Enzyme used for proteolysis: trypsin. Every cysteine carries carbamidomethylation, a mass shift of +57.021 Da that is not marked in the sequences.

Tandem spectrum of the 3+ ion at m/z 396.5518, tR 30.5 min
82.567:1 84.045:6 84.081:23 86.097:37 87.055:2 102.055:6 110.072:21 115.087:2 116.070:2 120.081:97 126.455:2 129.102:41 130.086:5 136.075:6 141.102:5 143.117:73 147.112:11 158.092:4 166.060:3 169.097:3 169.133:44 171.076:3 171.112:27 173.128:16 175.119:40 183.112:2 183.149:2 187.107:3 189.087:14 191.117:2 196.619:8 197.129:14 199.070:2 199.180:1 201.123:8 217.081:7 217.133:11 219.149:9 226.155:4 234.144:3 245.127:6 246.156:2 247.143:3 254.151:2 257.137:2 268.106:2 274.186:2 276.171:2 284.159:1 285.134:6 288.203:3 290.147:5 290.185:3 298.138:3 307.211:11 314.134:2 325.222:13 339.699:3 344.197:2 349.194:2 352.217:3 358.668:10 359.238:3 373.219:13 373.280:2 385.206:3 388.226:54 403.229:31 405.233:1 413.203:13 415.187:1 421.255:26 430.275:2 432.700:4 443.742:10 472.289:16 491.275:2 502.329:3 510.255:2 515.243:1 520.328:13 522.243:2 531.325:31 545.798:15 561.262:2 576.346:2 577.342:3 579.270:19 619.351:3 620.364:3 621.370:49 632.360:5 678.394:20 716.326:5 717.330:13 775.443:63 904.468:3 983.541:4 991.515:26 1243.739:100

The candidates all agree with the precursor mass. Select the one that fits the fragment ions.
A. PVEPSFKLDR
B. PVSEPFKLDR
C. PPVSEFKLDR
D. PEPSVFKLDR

Select B (PVSEPFKLDR). Matched b and y ion counts: 10 for A, 14 for B, 8 for C and 8 for D.

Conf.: almost certain
Peak annotations: {"Imm-E-H2O": 84.05, "Imm-K-NH3": 84.08, "Imm-L/I": 86.10, "Imm-E": 102.06, "Imm-F": 120.08, "y1-NH3": 158.09, "int(VS-H2O)": 169.10, "a2": 169.13, "y1": 175.12, "int(VS)": 187.11, "int(SE-CO)": 189.09, "b2": 197.13, "int(SE-H2O)": 199.07, "int(SE)": 217.08, "int(PF-CO)": 217.13, "int(PF)": 245.13, "int(FK)": 276.17, "b3": 284.16, "y2": 290.15, "int(SEP)": 314.13, "y5++": 339.70, "a4": 385.21, "y6++": 388.23, "y3": 403.23, "b4": 413.20, "y7-H2O++": 443.74, "b5": 510.26, "y4": 531.33, "y9++": 545.80, "y5": 678.39, "y6": 775.44, "y8": 991.52}